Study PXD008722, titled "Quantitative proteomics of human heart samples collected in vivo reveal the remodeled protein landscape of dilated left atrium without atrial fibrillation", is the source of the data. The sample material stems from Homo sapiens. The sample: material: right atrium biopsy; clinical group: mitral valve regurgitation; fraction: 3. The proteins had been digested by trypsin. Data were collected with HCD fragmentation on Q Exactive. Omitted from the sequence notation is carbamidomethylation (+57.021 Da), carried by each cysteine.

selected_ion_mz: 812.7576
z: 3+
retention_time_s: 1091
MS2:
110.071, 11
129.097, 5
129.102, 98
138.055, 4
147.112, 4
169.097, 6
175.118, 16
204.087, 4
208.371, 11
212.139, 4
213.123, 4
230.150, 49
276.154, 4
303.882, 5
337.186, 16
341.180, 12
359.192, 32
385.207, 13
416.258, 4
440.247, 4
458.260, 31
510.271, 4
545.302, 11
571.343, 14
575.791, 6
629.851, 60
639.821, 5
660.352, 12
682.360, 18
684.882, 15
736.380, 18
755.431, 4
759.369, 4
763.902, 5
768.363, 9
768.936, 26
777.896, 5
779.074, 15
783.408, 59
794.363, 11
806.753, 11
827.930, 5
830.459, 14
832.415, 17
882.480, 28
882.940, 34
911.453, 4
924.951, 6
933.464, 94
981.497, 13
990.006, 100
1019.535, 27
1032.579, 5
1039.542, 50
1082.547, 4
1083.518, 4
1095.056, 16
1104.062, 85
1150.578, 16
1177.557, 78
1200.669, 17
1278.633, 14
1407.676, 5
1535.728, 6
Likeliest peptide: TKEVITTKQEQMHVTHEQIR
Reliability: 99%
PTMs: none | Error: -3.3 ppm | Explained intensity: 67% | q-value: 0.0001 | Source protein: Titin (TTN, Q8WZ42) | Position in protein: 495-514 | Species: Homo sapiens | Order taken from the database: Q18-I19
Annotated peaks:
- 175.118: y1
- 416.258: y3
- 545.302: y4
- 682.360: y5
- 783.408: y6
- 882.480: y7
- 1019.535: y8
- 510.271: y8++
- 1150.578: y9
- 575.791: y9++
- 1278.633: y10
- 639.821: y10++
- 1407.676: y11
- 1535.728: y12
- 768.363: y12++
- 832.415: y13++
- 882.940: y14++
- 933.464: y15++
- 990.006: y16++
- 1039.542: y17++
- 1104.062: y18++
- 736.380: y18+++
- 779.074: y19+++
- 230.150: b2
- 359.192: b3
- 458.260: b4
- 571.343: b5
- 777.896: b13++
- 759.369: y12-H2O++
- 924.951: y15-NH3++
- 981.497: y16-NH3++
- 1095.056: y18-H2O++
- 212.139: b2-H2O
- 213.123: b2-NH3
- 341.180: b3-H2O
- 440.247: b4-H2O
- 755.431: b7-H2O
- 806.753: precursor-H2O+++
- 110.071: H immonium